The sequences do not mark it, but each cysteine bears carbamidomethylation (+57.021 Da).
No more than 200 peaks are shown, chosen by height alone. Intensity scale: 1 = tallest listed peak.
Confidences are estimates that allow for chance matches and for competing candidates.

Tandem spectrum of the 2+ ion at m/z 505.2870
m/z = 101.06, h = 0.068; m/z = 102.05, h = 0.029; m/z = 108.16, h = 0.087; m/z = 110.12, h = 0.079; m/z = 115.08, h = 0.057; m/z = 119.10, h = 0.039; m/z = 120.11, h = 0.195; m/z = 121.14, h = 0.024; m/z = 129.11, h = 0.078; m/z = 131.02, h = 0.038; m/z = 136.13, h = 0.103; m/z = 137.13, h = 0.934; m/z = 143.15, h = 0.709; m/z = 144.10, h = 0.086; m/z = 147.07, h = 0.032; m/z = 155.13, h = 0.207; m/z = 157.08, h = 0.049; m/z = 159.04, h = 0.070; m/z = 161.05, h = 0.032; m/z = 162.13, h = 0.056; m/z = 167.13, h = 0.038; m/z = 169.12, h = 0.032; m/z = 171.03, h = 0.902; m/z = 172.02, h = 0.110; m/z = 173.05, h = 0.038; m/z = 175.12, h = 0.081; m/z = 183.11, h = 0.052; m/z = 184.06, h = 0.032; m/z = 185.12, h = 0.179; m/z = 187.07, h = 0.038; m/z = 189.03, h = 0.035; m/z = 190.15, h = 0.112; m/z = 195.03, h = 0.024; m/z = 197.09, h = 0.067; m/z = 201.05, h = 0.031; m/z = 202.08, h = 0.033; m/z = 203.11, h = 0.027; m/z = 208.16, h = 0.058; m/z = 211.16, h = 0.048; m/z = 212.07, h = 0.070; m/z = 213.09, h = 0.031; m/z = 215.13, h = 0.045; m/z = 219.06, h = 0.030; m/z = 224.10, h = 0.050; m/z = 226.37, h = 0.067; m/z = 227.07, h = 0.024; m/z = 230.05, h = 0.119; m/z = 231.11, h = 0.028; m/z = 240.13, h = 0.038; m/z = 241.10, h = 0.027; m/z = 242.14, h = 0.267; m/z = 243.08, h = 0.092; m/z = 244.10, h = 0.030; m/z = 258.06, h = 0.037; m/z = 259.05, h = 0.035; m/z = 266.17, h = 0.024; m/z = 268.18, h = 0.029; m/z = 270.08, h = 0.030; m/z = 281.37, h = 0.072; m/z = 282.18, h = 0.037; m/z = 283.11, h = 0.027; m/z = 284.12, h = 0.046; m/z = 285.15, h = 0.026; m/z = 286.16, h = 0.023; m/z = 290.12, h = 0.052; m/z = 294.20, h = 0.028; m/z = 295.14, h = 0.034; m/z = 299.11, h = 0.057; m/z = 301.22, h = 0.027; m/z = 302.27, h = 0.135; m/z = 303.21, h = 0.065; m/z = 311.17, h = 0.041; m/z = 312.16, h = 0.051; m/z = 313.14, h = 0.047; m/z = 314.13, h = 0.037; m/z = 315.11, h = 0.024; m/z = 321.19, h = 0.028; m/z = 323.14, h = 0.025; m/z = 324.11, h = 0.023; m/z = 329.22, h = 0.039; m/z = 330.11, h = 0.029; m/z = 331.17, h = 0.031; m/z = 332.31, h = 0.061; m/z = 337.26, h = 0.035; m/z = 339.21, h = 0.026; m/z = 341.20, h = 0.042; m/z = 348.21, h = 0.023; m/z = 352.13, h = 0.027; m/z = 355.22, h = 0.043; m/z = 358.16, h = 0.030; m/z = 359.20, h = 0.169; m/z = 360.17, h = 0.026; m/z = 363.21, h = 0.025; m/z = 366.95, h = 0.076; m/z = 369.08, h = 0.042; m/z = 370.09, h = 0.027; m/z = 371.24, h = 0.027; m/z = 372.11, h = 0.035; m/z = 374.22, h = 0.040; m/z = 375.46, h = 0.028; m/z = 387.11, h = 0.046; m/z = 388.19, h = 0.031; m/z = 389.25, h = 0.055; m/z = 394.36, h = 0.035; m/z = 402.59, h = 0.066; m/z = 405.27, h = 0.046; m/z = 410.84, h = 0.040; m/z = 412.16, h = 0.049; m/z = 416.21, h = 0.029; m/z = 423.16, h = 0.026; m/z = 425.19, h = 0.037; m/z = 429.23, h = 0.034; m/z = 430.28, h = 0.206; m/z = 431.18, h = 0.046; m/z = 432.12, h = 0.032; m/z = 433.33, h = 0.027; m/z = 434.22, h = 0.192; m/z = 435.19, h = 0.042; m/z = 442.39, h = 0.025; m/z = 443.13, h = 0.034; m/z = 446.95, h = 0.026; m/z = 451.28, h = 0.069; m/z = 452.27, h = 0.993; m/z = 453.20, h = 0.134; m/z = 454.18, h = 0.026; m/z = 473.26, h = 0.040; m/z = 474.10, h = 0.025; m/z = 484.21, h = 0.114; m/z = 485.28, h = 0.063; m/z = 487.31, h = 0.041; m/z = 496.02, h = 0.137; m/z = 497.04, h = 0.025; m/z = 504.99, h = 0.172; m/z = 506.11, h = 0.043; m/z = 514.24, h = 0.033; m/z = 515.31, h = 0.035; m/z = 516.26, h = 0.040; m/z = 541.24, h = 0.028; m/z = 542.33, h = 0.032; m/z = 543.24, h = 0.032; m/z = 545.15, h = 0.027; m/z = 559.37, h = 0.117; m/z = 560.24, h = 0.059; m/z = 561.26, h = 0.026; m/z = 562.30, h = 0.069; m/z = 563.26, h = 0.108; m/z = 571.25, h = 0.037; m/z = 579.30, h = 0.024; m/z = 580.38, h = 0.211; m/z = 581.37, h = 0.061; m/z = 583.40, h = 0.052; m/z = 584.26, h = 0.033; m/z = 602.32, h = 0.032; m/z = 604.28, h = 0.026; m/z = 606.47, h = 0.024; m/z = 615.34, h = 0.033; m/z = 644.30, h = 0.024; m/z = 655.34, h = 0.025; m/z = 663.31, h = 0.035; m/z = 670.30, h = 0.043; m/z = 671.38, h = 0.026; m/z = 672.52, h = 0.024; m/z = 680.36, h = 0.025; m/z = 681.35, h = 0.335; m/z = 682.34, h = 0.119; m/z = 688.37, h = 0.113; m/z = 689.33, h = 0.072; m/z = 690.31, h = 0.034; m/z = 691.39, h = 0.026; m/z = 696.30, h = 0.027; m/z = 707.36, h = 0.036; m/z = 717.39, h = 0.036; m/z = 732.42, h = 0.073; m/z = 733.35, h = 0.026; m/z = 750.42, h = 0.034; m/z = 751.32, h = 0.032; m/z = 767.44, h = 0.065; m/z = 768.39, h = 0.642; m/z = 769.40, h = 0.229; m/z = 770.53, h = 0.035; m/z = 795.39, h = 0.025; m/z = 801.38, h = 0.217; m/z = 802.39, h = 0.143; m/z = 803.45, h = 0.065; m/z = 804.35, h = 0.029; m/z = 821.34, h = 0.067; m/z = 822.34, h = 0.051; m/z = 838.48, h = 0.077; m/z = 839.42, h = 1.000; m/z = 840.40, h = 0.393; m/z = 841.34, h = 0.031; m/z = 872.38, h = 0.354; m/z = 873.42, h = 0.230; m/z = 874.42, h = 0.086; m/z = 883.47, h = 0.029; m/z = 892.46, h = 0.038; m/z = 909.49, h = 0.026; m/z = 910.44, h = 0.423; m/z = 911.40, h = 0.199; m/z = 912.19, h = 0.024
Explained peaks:
143.15  a2
171.03  b2
185.12  y1
242.14  y2 or b3
311.17  b4-H2O
329.22  b4
355.22  y3
430.28  b5
431.18  b5 iso1
434.22  y4-H2O
452.27  y4
453.20  y4 iso1
563.26  y5-NH3
580.38  y5
581.37  y5 iso1
655.34  b7
681.35  y6
682.34  y6 iso1
768.39  y7
769.40  y7 iso1
839.42  y8
840.40  y8 iso1
910.44  y9
911.40  y9 iso1
Proposed peptide: VAASTQPLGR(+10)
Reliability: confident, 99%
Modifications: a heavy SILAC label on R10
Matched intensity: 43%
Bonds covered: 8 of 9
Taxon: Homo sapiens
Order not fixed by the main ion series: L8-G9

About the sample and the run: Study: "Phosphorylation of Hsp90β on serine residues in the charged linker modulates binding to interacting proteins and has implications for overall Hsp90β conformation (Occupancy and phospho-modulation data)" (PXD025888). Source organism: Homo sapiens. Spectrometer: Orbitrap Fusion. MS2 resolution: low (0.5 m/z tolerance).